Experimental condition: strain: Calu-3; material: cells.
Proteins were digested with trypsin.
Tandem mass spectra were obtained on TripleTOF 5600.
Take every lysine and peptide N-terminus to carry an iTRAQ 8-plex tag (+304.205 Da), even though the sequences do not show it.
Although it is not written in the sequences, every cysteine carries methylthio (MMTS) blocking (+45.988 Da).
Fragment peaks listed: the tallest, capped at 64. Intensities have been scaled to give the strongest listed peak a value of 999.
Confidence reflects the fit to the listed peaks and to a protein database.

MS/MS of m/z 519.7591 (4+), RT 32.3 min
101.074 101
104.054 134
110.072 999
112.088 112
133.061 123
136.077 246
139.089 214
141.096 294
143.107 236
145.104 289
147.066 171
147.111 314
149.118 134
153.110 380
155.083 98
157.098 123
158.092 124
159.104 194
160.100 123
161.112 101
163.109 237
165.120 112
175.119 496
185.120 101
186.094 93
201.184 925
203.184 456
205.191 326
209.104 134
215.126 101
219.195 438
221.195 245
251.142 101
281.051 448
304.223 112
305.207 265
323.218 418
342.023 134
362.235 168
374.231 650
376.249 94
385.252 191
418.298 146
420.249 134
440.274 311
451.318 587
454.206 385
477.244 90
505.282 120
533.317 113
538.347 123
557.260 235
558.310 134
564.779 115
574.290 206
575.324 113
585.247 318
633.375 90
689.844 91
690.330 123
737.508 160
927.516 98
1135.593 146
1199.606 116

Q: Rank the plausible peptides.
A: CMIDQAHQEERPIR
P(correct): 0.99

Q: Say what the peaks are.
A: y1 +R 175.119 | y3 +PI 385.252 | y7 927.516 | y9 +AH 1135.593 | y11²⁺ +DQ 689.844 | b1 +C 454.206 | b2 +M 585.247 | y1-NH3 158.092 | a2 557.260 | immonium M 104.054 | immonium H 110.072 | immonium R-NH3 112.088

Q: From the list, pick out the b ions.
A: b1 and b2.

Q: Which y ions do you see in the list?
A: y1, y3, y7, y9 and y11.